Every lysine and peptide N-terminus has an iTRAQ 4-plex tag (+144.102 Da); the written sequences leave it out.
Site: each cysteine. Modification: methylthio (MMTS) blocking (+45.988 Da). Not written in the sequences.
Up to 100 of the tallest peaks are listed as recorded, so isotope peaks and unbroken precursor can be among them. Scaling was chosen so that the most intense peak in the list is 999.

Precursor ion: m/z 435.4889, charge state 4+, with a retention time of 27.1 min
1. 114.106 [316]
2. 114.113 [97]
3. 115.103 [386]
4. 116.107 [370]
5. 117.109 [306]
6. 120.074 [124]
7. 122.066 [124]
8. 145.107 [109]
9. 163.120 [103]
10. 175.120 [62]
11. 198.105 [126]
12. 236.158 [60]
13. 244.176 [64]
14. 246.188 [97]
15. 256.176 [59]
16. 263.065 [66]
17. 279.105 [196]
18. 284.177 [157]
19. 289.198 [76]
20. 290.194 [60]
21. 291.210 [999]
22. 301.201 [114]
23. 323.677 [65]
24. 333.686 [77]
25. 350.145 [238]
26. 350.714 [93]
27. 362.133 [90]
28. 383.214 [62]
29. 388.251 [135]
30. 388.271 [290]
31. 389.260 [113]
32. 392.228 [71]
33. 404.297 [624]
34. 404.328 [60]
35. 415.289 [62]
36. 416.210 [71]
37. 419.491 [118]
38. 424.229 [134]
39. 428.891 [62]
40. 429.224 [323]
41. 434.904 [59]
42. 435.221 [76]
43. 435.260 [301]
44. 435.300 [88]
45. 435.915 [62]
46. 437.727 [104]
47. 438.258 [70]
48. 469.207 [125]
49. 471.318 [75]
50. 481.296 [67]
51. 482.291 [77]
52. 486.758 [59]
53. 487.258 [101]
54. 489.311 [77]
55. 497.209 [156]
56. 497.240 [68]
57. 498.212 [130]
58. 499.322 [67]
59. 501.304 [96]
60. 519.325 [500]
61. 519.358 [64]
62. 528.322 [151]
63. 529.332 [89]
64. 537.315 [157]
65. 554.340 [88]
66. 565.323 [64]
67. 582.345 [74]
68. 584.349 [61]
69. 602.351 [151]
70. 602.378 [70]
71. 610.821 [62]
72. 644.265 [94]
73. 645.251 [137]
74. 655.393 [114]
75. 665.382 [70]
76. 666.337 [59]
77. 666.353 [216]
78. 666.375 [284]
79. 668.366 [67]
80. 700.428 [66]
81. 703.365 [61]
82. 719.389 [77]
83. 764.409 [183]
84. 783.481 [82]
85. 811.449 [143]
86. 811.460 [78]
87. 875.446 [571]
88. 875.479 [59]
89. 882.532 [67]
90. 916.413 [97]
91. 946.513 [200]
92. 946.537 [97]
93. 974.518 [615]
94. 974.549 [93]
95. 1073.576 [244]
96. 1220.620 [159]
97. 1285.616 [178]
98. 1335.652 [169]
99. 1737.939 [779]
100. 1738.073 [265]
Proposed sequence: RPTM[Oxidation]TQVVM[Oxidation]DLK, confident
Elemental formula: C68[13C]6H131N19[15N]2O22S2
Calculated mass: 1737.9361 Da
Precursor error: -5.5 ppm
Intensity explained: 45%
Cleavages seen: 7 of 11
Peak annotations:
114.106	reporter
114.113	reporter
115.103	reporter
116.107	reporter
117.109	reporter
145.107	tag ion
291.210	y1
323.677	b4++
333.686	y4++
383.214	y5++
404.297	y2
419.491	precursor-CH4SO++++
429.224	b6-H2O++
471.318	a3
481.296	b3-H2O
482.291	b3-NH3
501.304	y3-H2O
519.325	y3
582.345	b4-CH4SO
610.821	b9++
666.353	y4
811.449	b6-CH4SO
875.446	b6
974.518	b7
974.549	y7-H2O
1073.576	b8
1220.620	b9
1335.652	b10

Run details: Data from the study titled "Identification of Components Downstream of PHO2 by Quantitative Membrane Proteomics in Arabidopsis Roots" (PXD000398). Sample organism: Arabidopsis thaliana. The study searched for proteins downstream of the ubiquitin-conjugating enzyme PHO2 in Arabidopsis roots. It used iTRAQ-labelled quantitative membrane proteomics, comparing wild type and the pho2 mutant under two phosphate growth conditions, with SCX-fractionated replicate sets. Digested with trypsin. Spectra from TripleTOF 5600.